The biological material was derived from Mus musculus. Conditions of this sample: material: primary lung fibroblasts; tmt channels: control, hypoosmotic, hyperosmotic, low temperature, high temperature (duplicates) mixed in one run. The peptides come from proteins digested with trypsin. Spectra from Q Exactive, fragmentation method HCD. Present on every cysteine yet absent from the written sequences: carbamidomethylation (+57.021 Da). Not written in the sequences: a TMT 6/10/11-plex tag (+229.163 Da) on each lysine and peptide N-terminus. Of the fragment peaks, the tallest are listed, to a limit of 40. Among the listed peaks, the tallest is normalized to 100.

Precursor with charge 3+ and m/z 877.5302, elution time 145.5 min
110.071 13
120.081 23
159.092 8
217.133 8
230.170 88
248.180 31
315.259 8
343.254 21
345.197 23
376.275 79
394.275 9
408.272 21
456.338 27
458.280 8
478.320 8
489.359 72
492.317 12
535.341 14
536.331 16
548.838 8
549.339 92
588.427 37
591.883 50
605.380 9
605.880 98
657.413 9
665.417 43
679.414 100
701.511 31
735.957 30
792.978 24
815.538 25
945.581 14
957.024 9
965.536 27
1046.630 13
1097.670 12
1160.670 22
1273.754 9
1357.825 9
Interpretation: DLKPANLFINTEDLVLK - 99%
Modified residues: only the fixed ones
Elemental formula: C113[13C]12H207N24[15N]3O33
Precursor error: +0.9 ppm
Share of listed intensity explained: 76%
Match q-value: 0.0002
Protein: Mitogen-activated protein kinase 6 (Mapk6, Q61532)
Location: 152-168
Species: Mus musculus
Precursor neutral mass: 2629.569 Da
Peak annotations:
mz,ion
679.414,b(8)++
605.880,b(7)++
549.339,b(6)++
230.170,tag ion
376.275,y(1)
489.359,y(2)
588.427,y(3)
701.511,y(4)
735.957,b(9)++
965.536,b(13)++
815.538,b(3)
792.978,b(10)++
120.081,immonium F
345.197,b(1)
1160.670,y(8)
408.272,b(3)++
945.581,y(6)
1046.630,y(7)
492.317,b(5)++
1097.670,b(6)
957.024,b(13)-NH3++
1357.825,b(8)
1273.754,y(9)
458.280,b(2)